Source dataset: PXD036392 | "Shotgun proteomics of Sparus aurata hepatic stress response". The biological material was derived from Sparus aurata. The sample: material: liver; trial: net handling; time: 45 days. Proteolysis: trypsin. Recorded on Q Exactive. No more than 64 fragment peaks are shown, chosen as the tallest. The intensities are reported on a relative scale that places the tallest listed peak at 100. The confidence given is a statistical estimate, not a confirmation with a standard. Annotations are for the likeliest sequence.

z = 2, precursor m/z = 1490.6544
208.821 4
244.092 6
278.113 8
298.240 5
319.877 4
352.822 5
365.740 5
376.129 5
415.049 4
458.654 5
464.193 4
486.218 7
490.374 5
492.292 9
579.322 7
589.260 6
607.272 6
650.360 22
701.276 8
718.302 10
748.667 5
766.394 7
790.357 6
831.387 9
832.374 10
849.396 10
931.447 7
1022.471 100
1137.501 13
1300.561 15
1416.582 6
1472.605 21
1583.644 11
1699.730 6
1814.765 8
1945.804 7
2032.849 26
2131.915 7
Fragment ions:
y4	492.29
y5	579.32
y6	650.36
y9	1022.47
y10	1137.50
y11	1300.56
y13	1472.61
y15	1699.73
y16	1814.77
y17	1945.80
y18	2032.85
y19	2131.92
b5	607.27
b7	849.40
y14-NH3	1583.64
b5-H2O	589.26
b6-H2O	718.30
b7-H2O	831.39
b7-NH3	832.37
b8-NH3	931.45
int(NE)	244.09
int(YN)	278.11
int(NEEL)	486.22
Suggested sequence: SLYNEELVSMDVQGDYDPC[+57.0215]DASGFIR [99%]
Monoisotopic mass: 2979.2903 Da | Mass error: +1.3 ppm | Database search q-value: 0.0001 | From protein: Argininosuccinate synthase (ASS1, A0A671YR20) | Residues: 376-401 | Residues the ladder does not order: S1-E5, E6-L7, V12-Q13, G14-D15, P18-D20, G23-R26